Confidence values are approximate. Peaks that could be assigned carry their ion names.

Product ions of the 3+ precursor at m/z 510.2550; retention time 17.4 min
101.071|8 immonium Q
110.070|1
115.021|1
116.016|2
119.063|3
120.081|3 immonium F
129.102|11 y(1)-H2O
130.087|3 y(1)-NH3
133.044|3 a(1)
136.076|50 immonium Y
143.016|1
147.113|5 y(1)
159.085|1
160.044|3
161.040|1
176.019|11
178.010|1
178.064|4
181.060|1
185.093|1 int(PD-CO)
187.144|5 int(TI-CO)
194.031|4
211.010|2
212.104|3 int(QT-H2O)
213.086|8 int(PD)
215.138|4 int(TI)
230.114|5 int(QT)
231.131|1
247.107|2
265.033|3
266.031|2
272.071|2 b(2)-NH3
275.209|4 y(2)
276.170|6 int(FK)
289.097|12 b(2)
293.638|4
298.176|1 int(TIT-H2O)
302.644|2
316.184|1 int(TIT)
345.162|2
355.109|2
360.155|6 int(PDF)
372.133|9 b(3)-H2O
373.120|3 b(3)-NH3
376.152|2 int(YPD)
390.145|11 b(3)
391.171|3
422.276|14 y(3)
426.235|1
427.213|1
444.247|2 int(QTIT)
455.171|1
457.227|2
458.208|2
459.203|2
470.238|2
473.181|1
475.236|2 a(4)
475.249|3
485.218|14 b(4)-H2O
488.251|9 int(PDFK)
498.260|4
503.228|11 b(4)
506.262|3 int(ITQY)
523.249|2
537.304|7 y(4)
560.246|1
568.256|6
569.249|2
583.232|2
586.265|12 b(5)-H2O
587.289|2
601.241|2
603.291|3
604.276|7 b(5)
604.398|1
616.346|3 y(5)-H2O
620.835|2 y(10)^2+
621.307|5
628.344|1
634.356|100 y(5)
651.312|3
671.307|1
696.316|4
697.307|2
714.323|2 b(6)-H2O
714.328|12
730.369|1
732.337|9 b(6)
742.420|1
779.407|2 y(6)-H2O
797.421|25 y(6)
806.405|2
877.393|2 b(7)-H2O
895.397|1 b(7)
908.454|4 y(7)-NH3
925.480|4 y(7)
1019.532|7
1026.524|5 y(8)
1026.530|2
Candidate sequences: {"C[Carbamidomethyl]QTITQYPDFKK": 0.99}
Error: +2.6 ppm; Explained intensity: 74%

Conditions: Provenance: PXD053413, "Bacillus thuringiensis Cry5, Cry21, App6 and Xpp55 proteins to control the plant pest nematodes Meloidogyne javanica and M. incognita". Biological source: Bacillus thuringiensis. Proteolysis was carried out with trypsin. For these measurements the instrument was TripleTOF 6600.